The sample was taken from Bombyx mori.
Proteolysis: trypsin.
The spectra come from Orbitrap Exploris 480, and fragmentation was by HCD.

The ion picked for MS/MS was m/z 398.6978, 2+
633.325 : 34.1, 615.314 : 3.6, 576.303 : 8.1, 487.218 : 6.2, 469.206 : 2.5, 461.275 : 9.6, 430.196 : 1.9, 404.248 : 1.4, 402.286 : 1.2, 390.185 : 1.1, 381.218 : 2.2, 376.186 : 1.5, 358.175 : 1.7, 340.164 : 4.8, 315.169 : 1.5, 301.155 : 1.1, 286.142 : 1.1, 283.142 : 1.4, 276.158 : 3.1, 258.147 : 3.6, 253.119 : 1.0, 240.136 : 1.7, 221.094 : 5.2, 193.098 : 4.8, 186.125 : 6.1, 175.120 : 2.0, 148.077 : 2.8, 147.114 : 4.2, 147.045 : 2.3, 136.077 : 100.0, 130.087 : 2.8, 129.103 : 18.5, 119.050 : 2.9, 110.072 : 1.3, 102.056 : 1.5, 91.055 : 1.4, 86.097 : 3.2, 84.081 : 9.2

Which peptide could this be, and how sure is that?
YGDGKEK (prob. 99%)

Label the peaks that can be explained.
| m/z | ion |
|---|---|
| 147.11 | y1 +K |
| 276.16 | y2 +E |
| 461.28 | y4 +GK |
| 576.30 | y5 +D |
| 633.33 | y6 +G |
| 221.09 | b2 +YG |
| 129.10 | y1-H2O |
| 130.09 | y1-NH3 |
| 258.15 | y2-H2O |
| 615.31 | y6-H2O |
| 193.10 | a2 |
| 390.19 | precursor-NH3(2+) |
| 186.13 | int. GK |
| 301.16 | int. DGK |
| 315.17 | int. GKE |
| 358.18 | int. GDGK |
| 430.20 | int. DGKE |
| 84.08 | Imm-K-NH3 |
| 102.06 | Imm-E |
| 136.08 | Imm-Y |

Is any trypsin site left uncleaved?
1, located after K5.

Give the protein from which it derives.
Low molecular mass lipoprotein PBMHPC-21 (P09337), residues 139 to 145 (other genes whose proteins hold it: 1).